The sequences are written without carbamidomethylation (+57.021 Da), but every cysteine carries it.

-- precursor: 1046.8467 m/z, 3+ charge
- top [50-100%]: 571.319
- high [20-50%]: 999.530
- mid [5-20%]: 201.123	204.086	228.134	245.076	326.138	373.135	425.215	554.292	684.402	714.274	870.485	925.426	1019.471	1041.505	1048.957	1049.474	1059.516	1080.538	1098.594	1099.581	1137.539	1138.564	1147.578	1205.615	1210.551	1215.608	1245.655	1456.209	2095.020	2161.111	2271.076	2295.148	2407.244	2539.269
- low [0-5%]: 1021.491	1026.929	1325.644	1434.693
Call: EVDEQMLNVQNK(+14.02)NSSYFVEWIPNNVK [35%]
Interpreted peaks: y5 = 571.319 | y8 = 999.530 | y7 = 870.485 | y20 = 2407.244 | y6 = 684.402 | int PNNV = 425.215 | a2 = 201.123 | y9 = 1098.594 | y5-NH3 = 554.292 | y19-H2O++ = 1138.564 | b6-H2O = 714.274 | b3-H2O = 326.138 | int DE = 245.076 | int DEQ = 373.135 | int LN = 228.134 | y19++ = 1147.578 | y10 = 1245.655

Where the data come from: The origin of the sample is Homo sapiens. Recorded for this sample: material: kidney glomeruli (laser-microdissected, FFPE biopsy); clinical group: membranous nephropathy. Peptides were produced with trypsin as the protease. Source instrument: Q Exactive.